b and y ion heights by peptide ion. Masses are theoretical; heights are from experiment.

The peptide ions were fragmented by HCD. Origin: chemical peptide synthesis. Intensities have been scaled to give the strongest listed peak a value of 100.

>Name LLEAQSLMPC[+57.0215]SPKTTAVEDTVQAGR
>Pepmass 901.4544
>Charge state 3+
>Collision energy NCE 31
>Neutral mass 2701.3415
175.1190[14] [y1]; 227.1754[79] [b2]; 232.1404[7] [y2];
303.1775[9] [y3]; 356.2180[30] [b3]; 427.2551[14] [b4];
431.2361[12] [y4]; 530.3045[9] [y5]; 555.3137[5] [b5];
631.3522[37] [y6]; 642.3457[12] [b6]; 688.3624[7] [y13++];
728.3704[5] [b13++]; 736.8888[14] [y14++]; 746.3792[14] [y7];
755.4298[11] [b7]; 780.4048[7] [y15++]; 860.4202[7] [y16++];
875.4218[28] [y8]; 908.9465[100] [y17++]; 974.4902[49] [y9];
1031.0088[9] [y19++]; 1045.5272[23] [y10]; 1074.5248[32] [y20++];
1138.5541[9] [y21++]; 1146.5750[21] [y11]; 1174.0726[9] [y22++];
1230.5857[7] [b11]; 1238.5940[5] [y23++]; 1247.6227[23] [y12];
1375.7175[5] [y13]; 1472.7704[26] [y14]; 1559.8024[5] [y15];
1816.8857[18] [y17]

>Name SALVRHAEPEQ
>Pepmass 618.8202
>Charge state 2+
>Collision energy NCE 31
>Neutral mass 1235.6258
147.0764[16] [y1]; 159.0764[3] [b2]; 272.1605[7] [b3];
276.1190[5] [y2]; 368.2166[3] [b7++]; 373.1718[67] [y3];
432.7379[21] [b8++]; 481.2643[15] [b9++]; 502.2144[3] [y4];
527.3300[7] [b5]; 539.7856[3] [y9++]; 545.7856[30] [b10++];
664.3889[7] [b6]; 735.4260[16] [b7]; 864.4686[100] [b8];
866.4115[8] [y7]; 965.4799[6] [y8]; 1090.5640[10] [b10]

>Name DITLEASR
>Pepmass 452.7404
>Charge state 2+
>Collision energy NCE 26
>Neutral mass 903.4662
175.1190[2] [y1]; 229.1183[25] [b2]; 262.1510[3] [y2];
288.1610[2] [y5++]; 330.1660[10] [b3]; 333.1881[13] [y3];
338.6848[5] [y6++]; 462.2307[44] [y4]; 575.3148[30] [y5];
676.3624[100] [y6]

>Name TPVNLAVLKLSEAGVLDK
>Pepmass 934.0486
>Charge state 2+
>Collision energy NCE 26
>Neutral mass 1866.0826
375.2238[50] [y3]; 525.3031[50] [b5]; 596.3402[50] [b6];
695.4086[50] [b7]; 818.4254[50] [y8]; 860.9958[100] [b17++];
931.5095[100] [y9]; 1059.6045[50] [y10]; 1172.6885[100] [y11];
1271.7570[50] [y12]; 1342.7941[50] [y13]

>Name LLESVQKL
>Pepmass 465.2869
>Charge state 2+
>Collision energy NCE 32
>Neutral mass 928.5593
132.1019[25] [y1]; 227.1754[61] [b2]; 260.1969[64] [y2];
356.2180[9] [b3]; 388.2554[23] [y3]; 399.7396[4] [b7++];
443.2500[4] [b4]; 487.3239[11] [y4]; 574.3559[41] [y5];
670.3770[4] [b6]; 703.3985[100] [y6]; 816.4825[39] [y7]

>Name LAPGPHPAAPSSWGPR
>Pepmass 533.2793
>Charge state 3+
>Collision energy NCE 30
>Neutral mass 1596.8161
185.1284[16] [b2]; 258.1399[1] [y4++]; 329.1932[8] [y3];
393.6983[17] [y7++]; 429.2169[2] [y8++]; 513.2618[6] [y10++];
515.2725[6] [y4]; 581.7913[2] [y11++]; 602.3045[6] [y5];
630.3176[4] [y12++]; 658.8284[7] [y13++]; 689.3365[9] [y6];
707.3547[100] [y14++]; 742.8733[8] [y15++]; 786.3893[14] [y7];
857.4265[4] [y8]; 928.4636[2] [y9]; 1025.5164[15] [y10]

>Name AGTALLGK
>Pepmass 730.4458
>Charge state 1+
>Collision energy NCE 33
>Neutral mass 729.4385
147.1128[19] [y1]; 204.1343[42] [y2]; 230.1135[24] [b3];
301.1506[69] [b4]; 317.2183[97] [y3]; 414.2347[100] [b5];
430.3024[37] [y4]; 501.3395[17] [y5]; 527.3188[19] [b6];
584.3402[8] [b7]; 602.3872[5] [y6]; 659.4086[4] [y7]

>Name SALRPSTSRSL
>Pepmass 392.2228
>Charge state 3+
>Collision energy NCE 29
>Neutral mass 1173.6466
159.0764[9] [b2]; 374.2034[3] [y7++]; 428.2616[1] [b4];
452.2540[21] [y8++]; 462.2671[3] [y4]; 508.7960[100] [y9++];
544.3146[37] [y10++]; 563.3148[2] [y5]; 650.3468[2] [y6];
747.3995[9] [y7]

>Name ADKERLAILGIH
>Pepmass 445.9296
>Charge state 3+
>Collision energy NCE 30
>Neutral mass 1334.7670
156.0768[100] [y1]; 187.0713[12] [b2]; 220.1368[2] [y4++];
269.1608[6] [y2]; 300.6586[7] [b5++]; 315.1663[2] [b3];
326.1823[18] [y3]; 357.2007[6] [b6++]; 392.7192[9] [b7++];
439.2664[21] [y4]; 446.7900[5] [y8++]; 449.2613[7] [b8++];
505.8033[2] [b9++]; 511.3113[26] [y9++]; 534.3140[6] [b10++];
552.3504[8] [y5]; 575.3588[38] [y10++]; 590.8561[2] [b11++];
600.3100[3] [b5]; 623.3875[3] [y6]; 632.8723[24] [y11++];
713.3940[6] [b6]; 736.4716[1] [y7]; 784.4312[8] [b7];
897.5153[4] [b8]; 1067.6207[14] [b10]

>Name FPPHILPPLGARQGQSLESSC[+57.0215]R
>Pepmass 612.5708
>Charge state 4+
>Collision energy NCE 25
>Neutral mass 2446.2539
175.1190[15] [y1]; 245.1284[10] [b2]; 296.6657[5] [b5++];
353.2078[7] [b6++]; 401.7342[20] [b7++]; 422.1816[7] [y3];
450.2605[10] [b8++]; 509.2137[33] [y4]; 537.3036[3] [b15+++];
549.2740[8] [y15+++]; 581.6249[100] [y16+++]; 592.3242[12] [b5];
638.2562[52] [y5]; 654.3097[13] [y11++]; 689.8282[5] [y12++];
705.4083[40] [b6]; 718.3390[52] [y13++]; 735.0515[10] [y20+++];
751.3403[8] [y6]; 767.4025[12] [y21+++]; 774.8810[18] [y14++];
805.4517[15] [b15++]; 823.4073[45] [y15++]; 838.3723[5] [y7];
848.9677[28] [b16++]; 871.9338[37] [y16++]; 905.5098[12] [b17++]

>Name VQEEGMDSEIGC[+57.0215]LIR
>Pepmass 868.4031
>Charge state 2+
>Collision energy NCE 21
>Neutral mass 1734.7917
175.1190[39] [y1]; 228.1343[90] [b2]; 288.2030[18] [y2];
357.1768[44] [b3]; 401.2871[20] [y3]; 486.2195[35] [b4];
543.2409[10] [b5]; 561.3177[16] [y4]; 618.3392[100] [y5];
625.7970[1] [y11++]; 674.2814[28] [b6]; 731.4233[43] [y6];
754.8396[56] [y13++]; 789.3083[27] [b7]; 818.8689[28] [y14++];
876.3404[9] [b8]; 947.4979[41] [y8]; 1005.3830[21] [b9];
1062.5248[60] [y9]; 1118.4670[34] [b10]; 1175.4885[7] [b11];
1193.5653[17] [y10]; 1250.5868[53] [y11]; 1335.5192[6] [b12];
1379.6294[29] [y12]; 1448.6031[3] [b13]; 1508.6720[45] [y13];
1561.6873[10] [b14]